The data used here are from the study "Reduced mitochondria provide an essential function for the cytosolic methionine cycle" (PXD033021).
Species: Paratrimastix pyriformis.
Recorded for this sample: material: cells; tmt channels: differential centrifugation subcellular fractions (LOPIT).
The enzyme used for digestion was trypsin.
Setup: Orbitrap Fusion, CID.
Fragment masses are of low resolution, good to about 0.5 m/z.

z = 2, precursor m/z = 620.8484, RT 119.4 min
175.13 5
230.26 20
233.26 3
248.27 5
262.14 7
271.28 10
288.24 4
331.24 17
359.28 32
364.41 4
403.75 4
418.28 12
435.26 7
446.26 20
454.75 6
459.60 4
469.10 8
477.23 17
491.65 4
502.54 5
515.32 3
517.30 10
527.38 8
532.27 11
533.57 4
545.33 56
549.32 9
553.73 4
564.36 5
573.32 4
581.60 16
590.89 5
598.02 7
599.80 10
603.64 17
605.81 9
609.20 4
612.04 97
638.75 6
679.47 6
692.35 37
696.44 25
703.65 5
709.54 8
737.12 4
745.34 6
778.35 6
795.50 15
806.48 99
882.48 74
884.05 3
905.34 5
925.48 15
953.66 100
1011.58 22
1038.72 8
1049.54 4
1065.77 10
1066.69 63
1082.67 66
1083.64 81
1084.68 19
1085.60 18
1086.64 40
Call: [+229.1629]-ESVFNFLR (99%)
Modified residues: a TMT 6/10/11-plex tag on the N-terminus; Calculated monoisotopic mass: 1239.6815 Da; Precursor error: +0.6 ppm; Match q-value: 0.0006; Source protein: SPFH domain/Band 7 family protein (PAPYR_3685, A0ABQ8UNB1); Species: Paratrimastix pyriformis; Precursor neutral mass: 1239.682 Da; Stretches of unproven order: none
Marked peaks: 175.13 y1; 271.28 y2-NH3; 288.24 y2; 331.24 a1; 359.28 b1; 418.28 a2 or y3-NH3; 435.26 y3; 446.26 b2; 517.30 a3; 527.38 b3-H2O; 532.27 y4-NH3; 545.33 b3; 549.32 y4; 612.04 precursor-H2O²⁺; 679.47 y5-NH3; 692.35 b4; 696.44 y5; 795.50 y6; 806.48 b5; 882.48 y7; 953.66 b6; 1038.72 a7; 1049.54 b7-NH3; 1066.69 b7